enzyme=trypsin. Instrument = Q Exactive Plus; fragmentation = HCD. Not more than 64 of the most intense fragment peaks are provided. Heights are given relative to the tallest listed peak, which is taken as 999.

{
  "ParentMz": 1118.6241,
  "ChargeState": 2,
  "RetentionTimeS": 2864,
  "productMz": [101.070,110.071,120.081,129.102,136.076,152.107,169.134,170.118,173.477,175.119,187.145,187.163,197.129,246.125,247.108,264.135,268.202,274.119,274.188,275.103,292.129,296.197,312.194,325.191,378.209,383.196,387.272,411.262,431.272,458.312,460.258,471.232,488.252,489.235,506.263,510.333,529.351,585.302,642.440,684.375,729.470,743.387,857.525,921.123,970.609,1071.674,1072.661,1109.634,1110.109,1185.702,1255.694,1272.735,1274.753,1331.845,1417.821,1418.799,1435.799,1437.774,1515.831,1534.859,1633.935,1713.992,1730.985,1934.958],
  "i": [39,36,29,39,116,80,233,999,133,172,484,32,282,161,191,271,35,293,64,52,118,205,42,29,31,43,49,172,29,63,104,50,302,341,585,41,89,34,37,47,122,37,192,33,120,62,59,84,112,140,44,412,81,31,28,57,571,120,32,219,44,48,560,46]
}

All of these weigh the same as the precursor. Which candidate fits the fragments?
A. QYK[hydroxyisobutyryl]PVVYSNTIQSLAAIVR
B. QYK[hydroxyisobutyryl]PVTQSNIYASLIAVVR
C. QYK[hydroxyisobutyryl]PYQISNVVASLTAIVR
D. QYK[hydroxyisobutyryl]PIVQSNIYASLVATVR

A, that is, QYK[hydroxyisobutyryl]PVVYSNTIQSLAAIVR. Matches among the b and y ions: 17 for A, 7 for B, 8 for C and 6 for D.

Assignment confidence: strong, 90%
Assignments: {"101.070": "a1", "136.076": "immonium Y", "169.134": "PV-28 internal", "175.119": "y1", "197.129": "PV internal", "264.135": "a2", "274.119": "b2-18", "274.188": "y2", "275.103": "b2-17", "292.129": "b2", "296.197": "PVV internal", "312.194": "K[hydroxyisobutyryl]P internal", "387.272": "y3", "411.262": "K[hydroxyisobutyryl]PV internal", "458.312": "y4", "488.252": "b3-18", "489.235": "b3-17", "506.263": "b3", "510.333": "K[hydroxyisobutyryl]PVV internal", "529.351": "y5", "585.302": "b4-18", "642.440": "y6", "684.375": "b5-18", "729.470": "y7", "857.525": "y8", "970.609": "y9", "1109.634": "parent-18^2", "1110.109": "parent-17^2", "1185.702": "y11", "1255.694": "y12-17", "1272.735": "y12", "1435.799": "y13", "1534.859": "y14", "1633.935": "y15", "1730.985": "y16"}